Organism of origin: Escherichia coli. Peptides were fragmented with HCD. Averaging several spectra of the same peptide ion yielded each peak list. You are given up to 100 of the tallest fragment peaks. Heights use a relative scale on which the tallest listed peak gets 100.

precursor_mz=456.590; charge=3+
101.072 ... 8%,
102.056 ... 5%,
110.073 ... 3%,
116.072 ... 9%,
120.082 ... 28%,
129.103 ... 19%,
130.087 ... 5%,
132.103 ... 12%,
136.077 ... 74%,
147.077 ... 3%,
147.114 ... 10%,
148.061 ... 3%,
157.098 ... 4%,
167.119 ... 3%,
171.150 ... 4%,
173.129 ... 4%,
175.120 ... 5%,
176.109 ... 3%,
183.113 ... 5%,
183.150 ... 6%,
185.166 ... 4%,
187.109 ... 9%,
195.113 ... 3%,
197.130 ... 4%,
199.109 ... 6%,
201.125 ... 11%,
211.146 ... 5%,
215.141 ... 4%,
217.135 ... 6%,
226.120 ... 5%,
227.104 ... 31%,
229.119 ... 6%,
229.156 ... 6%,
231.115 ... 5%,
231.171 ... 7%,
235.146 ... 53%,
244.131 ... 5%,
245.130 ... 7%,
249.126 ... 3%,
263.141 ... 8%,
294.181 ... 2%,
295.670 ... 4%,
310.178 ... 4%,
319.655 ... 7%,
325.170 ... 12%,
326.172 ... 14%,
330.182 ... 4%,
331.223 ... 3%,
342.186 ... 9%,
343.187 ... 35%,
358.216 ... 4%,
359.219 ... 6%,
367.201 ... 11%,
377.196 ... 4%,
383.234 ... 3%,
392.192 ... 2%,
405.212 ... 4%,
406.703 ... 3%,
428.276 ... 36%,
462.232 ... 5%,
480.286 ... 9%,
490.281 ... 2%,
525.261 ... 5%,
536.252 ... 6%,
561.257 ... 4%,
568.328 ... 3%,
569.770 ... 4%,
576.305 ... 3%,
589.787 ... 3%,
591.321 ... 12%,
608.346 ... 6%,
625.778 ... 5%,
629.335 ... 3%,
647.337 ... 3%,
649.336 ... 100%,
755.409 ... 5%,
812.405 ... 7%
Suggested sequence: FTVLDALQLGYK
ID confidence: 99%
Molecular formula: C65H102N14O18
Calculated mass: 1366.7497 Da
Bonds covered: 8 of 11
Order not shown by the fragments: F1-T2, V3-D5
Peak labels:
- 101.07: Q immonium
- 120.08: F immonium
- 129.10: y1-18
- 130.09: y1-17
- 136.08: Y immonium
- 147.08: y2-17^2
- 147.11: y1
- 231.12: b2-18
- 249.13: b2
- 310.18: y2
- 330.18: b3-18
- 367.20: y3
- 462.23: internal QLGY
- 480.29: y4
- 576.31: b5
- 591.32: y5-17
- 608.35: y5
- 629.34: b6-18
- 647.34: b6